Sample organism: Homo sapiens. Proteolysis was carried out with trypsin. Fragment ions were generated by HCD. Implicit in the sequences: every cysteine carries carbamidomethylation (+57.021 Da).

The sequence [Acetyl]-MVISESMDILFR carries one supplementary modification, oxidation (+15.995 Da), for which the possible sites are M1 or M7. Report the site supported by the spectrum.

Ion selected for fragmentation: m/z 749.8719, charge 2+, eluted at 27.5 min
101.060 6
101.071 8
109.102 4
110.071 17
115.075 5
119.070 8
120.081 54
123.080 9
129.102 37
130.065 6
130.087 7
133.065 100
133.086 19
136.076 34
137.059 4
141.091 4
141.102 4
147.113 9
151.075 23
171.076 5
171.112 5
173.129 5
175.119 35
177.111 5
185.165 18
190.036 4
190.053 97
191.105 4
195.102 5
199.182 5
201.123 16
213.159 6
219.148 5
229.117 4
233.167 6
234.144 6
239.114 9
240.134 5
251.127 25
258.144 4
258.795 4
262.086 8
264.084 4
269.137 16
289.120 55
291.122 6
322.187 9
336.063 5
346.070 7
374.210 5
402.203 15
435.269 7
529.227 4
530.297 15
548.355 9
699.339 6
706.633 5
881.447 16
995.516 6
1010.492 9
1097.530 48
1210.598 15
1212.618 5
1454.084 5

With the modification on M1 there is a fit to b_1 at 190.053, b_2 at 289.120 and y_9 at 1097.530; with it on M7 there is not. It sits on M1: [Acetyl]-M[Oxidation]VISESMDILFR.

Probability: 0.90
Peak annotations: {"175.119": "y_1", "322.187": "y_2", "435.269": "y_3", "548.355": "y_4", "881.447": "y_7", "1010.492": "y_8", "1097.530": "y_9", "1210.598": "y_10", "190.053": "b_1", "289.120": "b_2", "402.203": "b_3", "374.210": "a_3", "173.129": "IS-CO internal", "185.165": "VI-CO internal", "201.123": "IS internal", "213.159": "VI internal", "229.117": "DI internal", "120.081": "immonium F"}